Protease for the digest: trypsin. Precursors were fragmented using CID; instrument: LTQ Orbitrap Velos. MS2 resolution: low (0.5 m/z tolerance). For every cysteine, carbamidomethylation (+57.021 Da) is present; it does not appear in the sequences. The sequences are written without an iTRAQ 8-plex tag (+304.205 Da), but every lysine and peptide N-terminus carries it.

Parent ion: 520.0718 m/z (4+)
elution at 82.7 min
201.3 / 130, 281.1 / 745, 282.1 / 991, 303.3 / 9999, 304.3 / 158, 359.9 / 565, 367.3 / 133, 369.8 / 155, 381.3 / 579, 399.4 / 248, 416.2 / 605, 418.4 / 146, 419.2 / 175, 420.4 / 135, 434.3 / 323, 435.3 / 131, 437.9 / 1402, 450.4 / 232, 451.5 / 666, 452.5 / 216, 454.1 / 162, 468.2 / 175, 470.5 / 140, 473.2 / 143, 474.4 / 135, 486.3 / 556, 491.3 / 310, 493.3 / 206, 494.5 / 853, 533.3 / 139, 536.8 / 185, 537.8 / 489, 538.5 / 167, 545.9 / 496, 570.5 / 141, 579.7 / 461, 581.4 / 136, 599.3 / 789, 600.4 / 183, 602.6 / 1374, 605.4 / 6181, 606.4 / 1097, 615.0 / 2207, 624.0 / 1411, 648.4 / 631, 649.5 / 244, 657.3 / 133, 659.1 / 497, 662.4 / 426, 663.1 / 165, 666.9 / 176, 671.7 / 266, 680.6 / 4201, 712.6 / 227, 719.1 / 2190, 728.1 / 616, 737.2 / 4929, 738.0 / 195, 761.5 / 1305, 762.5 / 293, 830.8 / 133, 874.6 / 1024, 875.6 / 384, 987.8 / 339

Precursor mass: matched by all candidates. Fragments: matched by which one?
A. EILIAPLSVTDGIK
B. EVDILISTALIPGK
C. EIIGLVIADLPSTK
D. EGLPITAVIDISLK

Choose B, EVDILISTALIPGK. Matched b and y fragment ions: 3 for A, 14 for B, 5 for C and 5 for D.

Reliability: 0.99
Interpreted peaks: [(303.3, "y3++"), (359.9, "y4++"), (437.9, "b5++"), (451.5, "y1+"), (452.5, "y1+ isotope"), (491.3, "y2-NH3+"), (493.3, "y7-H2O++"), (494.5, "b6++"), (545.9, "y8++"), (602.6, "y9++"), (605.4, "y3+"), (606.4, "y3+ isotope"), (615.0, "b9-H2O++"), (624.0, "b9++"), (648.4, "b3+"), (649.5, "b3+ isotope"), (659.1, "y10++"), (680.6, "b10++"), (728.1, "b11-H2O++"), (737.2, "b11++"), (761.5, "b4+"), (762.5, "b4+ isotope"), (874.6, "b5+"), (875.6, "b5+ isotope")]